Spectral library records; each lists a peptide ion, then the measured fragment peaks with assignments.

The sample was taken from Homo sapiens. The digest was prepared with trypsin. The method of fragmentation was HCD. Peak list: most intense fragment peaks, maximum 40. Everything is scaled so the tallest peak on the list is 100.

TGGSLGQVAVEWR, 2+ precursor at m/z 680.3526
120.081	11	?
129.102	10	?
133.085	12	?
136.075	27	?
147.112	6	?
159.076	7	b2
167.055	9	?
173.128	8	?
175.118	22	y1
186.086	7	internal GQ
216.098	8	b3
225.042	11	?
239.094	20	?
257.123	19	?
284.007	7	?
285.118	11	b4-H2O
299.059	7	?
313.023	6	?
353.183	8	?
361.197	26	y2
370.206	8	?
380.194	7	?
381.177	8	?
398.200	10	b5-H2O
455.219	9	b6-H2O
490.240	21	y3
561.313	7	?
589.309	21	y4
599.324	6	?
619.331	66	?
660.343	52	y5
674.354	9	?
759.414	41	y6
843.452	7	?
857.458	10	?
887.476	20	y7
944.495	100	y8
1057.568	26	y9
1135.646	7	?
1237.654	24	?
ID confidence: 99%